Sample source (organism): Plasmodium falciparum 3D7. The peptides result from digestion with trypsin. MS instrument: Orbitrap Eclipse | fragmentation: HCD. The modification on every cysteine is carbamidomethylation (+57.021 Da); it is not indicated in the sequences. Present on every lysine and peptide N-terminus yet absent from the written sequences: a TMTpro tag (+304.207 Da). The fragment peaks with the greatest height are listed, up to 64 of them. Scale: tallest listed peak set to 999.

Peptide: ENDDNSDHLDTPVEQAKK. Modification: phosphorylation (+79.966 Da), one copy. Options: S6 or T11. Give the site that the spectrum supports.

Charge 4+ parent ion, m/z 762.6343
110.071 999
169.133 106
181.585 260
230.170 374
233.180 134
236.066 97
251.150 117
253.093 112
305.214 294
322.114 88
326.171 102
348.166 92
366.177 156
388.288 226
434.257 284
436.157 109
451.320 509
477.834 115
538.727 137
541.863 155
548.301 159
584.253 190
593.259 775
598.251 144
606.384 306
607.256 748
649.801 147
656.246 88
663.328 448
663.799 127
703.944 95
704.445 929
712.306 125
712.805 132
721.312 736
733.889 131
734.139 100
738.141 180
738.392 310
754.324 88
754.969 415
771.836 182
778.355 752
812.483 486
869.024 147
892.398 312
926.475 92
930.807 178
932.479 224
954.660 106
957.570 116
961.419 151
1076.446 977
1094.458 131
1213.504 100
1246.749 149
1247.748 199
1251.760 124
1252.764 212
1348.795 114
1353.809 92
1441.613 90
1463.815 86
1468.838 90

The modification must be on S6, not on T11, to fit y8++ at 754.969, y9++ at 812.483 and y10++ at 869.024. Modification site S6, peptide ENDDNS(+79.97)DHLDTPVEQAKK.

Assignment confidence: 0.99
Identified fragments: 110.071 -> immonium H, 1076.446 -> b7-H3PO4, 704.445 -> y7++, 778.355 -> b4, 607.256 -> b8-H3PO4++, 721.312 -> b10-H3PO4++, 451.320 -> y1, 812.483 -> y9++, 663.328 -> b3, 754.969 -> y8++, 892.398 -> b5, 738.392 -> prec-H3PO4++++ 13C, 606.384 -> y5++, 305.214 -> tag ion, 434.257 -> b1, 771.836 -> b11-H3PO4++, 738.141 -> prec-H3PO4++++, 548.301 -> b2, 366.177 -> internal DHL, 541.863 -> y4++, 961.419 -> b6-H3PO4, 869.024 -> y10++, 663.799 -> b9-H3PO4++, 251.150 -> internal HL, 957.570 -> internal PVEQAK, 477.834 -> y3++, 253.093 -> internal DH, 954.660 -> y3, 326.171 -> internal PVE, 1213.504 -> b8-H3PO4, 1441.613 -> b10-H3PO4, 656.246 -> b8++